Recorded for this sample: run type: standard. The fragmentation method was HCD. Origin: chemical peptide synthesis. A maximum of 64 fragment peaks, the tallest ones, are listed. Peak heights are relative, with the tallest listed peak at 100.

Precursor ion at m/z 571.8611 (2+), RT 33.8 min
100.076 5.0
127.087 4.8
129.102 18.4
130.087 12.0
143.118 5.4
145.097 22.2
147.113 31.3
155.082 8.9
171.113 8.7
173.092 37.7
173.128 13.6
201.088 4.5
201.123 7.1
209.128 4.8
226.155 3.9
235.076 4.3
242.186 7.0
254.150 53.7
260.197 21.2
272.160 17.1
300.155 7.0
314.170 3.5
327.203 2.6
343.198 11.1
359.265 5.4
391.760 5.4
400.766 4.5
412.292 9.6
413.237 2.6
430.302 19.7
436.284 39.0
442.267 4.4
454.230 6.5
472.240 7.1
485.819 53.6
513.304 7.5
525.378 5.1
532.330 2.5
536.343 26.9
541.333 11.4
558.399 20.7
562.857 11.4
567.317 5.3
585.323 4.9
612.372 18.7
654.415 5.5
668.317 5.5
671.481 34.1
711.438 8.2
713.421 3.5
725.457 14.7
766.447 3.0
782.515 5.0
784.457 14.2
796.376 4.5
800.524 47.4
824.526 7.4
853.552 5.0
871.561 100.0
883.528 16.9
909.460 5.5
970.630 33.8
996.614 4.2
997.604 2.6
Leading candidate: ATVAELKAVLK
How sure: 99%
Runners-up: none close
Modified residues: none; Elemental formula: C52H95N13O15; Mass error: +0.5 ppm; Bond coverage: 10 of 10; Precursor neutral mass: 1141.708 Da; Order not shown by the fragments: none
Marked peaks: 871.561 y8; 254.150 b3-H2O; 485.819 y9++; 800.524 y7; 436.284 y8++; 173.092 b2; 671.481 y6; 970.630 y9; 147.113 y1; 536.343 y10++; 145.097 a2; 260.197 y2; 558.399 y5; 430.302 y4; 129.102 y1-H2O; 272.160 b3; 883.528 b9; 784.457 b8; 173.128 internal-TV-CO; 130.087 y1-NH3; 562.857 precursor-H2O++; 343.198 b4; 412.292 y4-H2O; 155.082 b2-H2O; 171.113 internal-VA; 201.123 internal-TV; 472.240 b5; 242.186 y2-H2O; 300.155 internal-VAE; 454.230 b5-H2O; 391.760 y7-H2O++; 143.118 internal-VA-CO; 359.265 y3; 567.317 b6-H2O; 782.515 y7-H2O; 853.552 y8-H2O; 585.323 b6; 201.088 internal-AE; 400.766 y7++; 442.267 b9++; 996.614 b10; 713.421 b7; 314.170 internal-AEL; 766.447 b8-H2O; 413.237 internal-VAEL